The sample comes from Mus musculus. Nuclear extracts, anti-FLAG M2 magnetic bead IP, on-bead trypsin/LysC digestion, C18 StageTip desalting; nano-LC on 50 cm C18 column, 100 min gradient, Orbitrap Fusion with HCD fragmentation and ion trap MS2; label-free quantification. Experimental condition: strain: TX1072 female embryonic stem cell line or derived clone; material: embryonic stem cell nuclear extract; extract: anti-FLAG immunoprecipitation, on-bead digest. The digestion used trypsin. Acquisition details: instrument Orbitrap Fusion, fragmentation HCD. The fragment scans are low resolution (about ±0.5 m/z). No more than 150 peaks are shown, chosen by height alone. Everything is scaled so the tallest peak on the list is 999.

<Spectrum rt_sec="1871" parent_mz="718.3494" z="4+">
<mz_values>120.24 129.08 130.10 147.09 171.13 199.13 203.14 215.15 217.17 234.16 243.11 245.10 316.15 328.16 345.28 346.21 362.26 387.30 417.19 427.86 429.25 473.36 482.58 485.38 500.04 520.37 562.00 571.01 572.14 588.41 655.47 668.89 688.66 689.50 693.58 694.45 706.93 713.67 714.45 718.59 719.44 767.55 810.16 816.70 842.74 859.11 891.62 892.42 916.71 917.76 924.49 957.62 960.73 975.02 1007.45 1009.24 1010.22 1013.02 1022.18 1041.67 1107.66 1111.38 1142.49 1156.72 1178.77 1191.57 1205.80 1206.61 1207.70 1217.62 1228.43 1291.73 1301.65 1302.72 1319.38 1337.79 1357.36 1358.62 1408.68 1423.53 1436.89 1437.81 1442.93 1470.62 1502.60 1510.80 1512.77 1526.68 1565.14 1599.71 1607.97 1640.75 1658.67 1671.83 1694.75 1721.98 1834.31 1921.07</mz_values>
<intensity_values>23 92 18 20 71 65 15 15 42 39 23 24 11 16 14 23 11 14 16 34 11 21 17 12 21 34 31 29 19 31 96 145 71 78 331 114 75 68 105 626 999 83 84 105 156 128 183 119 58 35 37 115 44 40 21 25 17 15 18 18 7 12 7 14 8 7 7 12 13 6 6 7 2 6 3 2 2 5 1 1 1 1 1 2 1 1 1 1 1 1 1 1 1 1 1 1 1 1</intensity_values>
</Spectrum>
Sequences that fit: {"TPFAEDQLHTVPERS(+79.97)PENSPPVKSK": "45%", "TPFAEDQLHTVPERSPENS(+79.97)PPVKSK": "40%"}
The peaks do not settle the modification site.
Protein: Protein Shroom3 (Shroom3, Q9QXN0)
Residues: 425-449
Neutral mass: 2869.368 Da
Annotation (best match): 147.09 y1, 234.16 y2, 362.26 y3, 655.47 y6, 816.70 y14^2+, 916.71 y16^2+, 1041.67 y18^2+, 842.74 y22^3+, 891.62 y23^3+, 199.13 b2, 346.21 b3, 417.19 b4, 520.37 b9^2+, 571.01 b10^2+, 668.89 b12^2+, 129.08 y1-H2O, 217.17 y2-NH3, 345.28 y3-NH3, 1436.89 y13-H3PO4, 767.55 y14-H3PO4^2+, 1178.77 y21-H3PO4^2+, 859.11 y23-H3PO4^3+, 562.00 b10-H2O^2+, 706.93 b19-H3PO4^3+, 1156.72 b21-H3PO4^2+, 171.13 a2, 693.58 precursor-H3PO4^4+, 120.24 Imm-F